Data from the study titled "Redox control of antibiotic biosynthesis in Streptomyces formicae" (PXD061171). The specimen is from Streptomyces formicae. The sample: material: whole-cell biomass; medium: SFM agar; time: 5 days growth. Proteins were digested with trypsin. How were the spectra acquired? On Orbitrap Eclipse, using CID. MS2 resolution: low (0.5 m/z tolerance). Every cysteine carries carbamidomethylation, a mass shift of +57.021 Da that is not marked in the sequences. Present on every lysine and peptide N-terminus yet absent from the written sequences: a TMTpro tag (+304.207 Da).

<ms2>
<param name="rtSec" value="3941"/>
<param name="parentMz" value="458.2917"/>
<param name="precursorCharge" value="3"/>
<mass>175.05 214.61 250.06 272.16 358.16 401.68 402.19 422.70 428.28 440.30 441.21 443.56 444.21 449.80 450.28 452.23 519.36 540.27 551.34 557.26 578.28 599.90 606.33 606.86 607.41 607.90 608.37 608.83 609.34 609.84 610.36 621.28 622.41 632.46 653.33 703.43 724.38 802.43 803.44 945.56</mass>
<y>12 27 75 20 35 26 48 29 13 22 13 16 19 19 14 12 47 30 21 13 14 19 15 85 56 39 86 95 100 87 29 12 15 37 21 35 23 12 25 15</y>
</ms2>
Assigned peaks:
175.05 → y1+
272.16 → y2+
428.28 → y3+
214.61 → y3++
557.26 → y4+
519.36 → b2+
632.46 → b3+
703.43 → b4+
945.56 → b6+
551.34 → b7++
599.90 → b8++
653.33 → y5-NH3+
724.38 → y6-NH3+
Proposed sequence: TLLALERPR, confident
Mods: only the fixed ones
Backbone bonds with an ion: 7 of 8
Protein's organism: Streptomyces formicae
Residues the ladder does not order: T1-L2